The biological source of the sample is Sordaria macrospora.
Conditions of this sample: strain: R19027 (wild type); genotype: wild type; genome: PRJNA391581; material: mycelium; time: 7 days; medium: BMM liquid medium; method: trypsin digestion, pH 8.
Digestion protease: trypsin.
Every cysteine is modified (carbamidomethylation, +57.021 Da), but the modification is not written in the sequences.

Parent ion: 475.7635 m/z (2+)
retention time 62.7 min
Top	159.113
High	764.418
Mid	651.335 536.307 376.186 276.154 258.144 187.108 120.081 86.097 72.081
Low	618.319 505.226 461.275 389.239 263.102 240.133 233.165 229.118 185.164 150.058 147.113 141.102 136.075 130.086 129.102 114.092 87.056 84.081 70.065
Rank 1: SVLDFIEK (confidence 0.99)
Chemical formula: C44H71N9O14 | Calculated mass: 949.5120 Da | Bonds covered: 6 of 7 | Protein: Alkaline phosphatase (SMACR_01952, A0A8S8ZLL2) | Position in protein: 374-381 | Protein's organism: Sordaria macrospora | Neutral mass: 949.512 Da | Order not fixed by the main ion series: S1-V2
Labelled peaks:
Imm-V	72.081
Imm-K-NH3	84.081
Imm-L/I	86.097
Imm-F	120.081
y1-H2O	129.102
y1-NH3	130.086
y1	147.113
a2	159.113
b2	187.108
internal LD	229.118
y2-H2O	258.144
internal DF	263.102
y2	276.154
internal LDF	376.186
y3	389.239
internal DFIE	505.226
y4	536.307
y5	651.335
y6	764.418